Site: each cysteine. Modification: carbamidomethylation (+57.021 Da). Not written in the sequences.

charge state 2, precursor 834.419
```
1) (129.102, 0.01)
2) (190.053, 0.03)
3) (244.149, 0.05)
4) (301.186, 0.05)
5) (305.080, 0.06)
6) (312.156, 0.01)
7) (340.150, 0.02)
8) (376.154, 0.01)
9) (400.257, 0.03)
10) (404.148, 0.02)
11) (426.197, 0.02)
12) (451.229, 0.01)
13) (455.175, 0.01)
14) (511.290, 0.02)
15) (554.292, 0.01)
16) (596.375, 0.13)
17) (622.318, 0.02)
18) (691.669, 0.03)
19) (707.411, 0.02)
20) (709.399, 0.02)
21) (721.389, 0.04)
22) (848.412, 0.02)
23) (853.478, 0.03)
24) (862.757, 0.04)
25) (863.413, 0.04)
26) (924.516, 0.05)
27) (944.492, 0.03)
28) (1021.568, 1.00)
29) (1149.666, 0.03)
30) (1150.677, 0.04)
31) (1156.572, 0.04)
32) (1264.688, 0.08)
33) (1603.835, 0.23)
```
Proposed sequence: [Acetyl]-M[Oxidation]DVDKPAEQPVVGPK (99%)
Calculated mass: 1666.8236 Da | Matched intensity: 75% | Bonds covered: 10 of 14 | Species: Chlamydomonas reinhardtii | Order not shown by the fragments: E8-Q9, P10-V11, G13-K15
Fragment annotation:
y3 301.186
y4 400.257
y6 596.375
y8 853.478
y9 924.516
y10 1021.568
y10++ 511.290
y11 1149.666
y12 1264.688
b1 190.053
b2 305.080
b3 404.148
y1-H2O 129.102
y7-NH3 707.411
b3-CH4SO 340.150
b4-CH4SO 455.175
a3 376.154
internal-PAEQ 426.197
internal-PAEQPV 622.318
y11 M+1 1150.677

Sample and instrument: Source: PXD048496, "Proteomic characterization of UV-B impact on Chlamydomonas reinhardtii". Taxonomy: Chlamydomonas reinhardtii. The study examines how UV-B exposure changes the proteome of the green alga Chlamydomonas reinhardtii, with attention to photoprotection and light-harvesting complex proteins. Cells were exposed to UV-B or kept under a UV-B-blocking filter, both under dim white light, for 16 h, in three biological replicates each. Experimental condition: material: cells, membrane-enriched pellet; treatment: control (UV-B blocked); time: 16 h; medium: High Salt Medium. The proteins were cleaved with trypsin. Mass spectrometer: Q Exactive HF.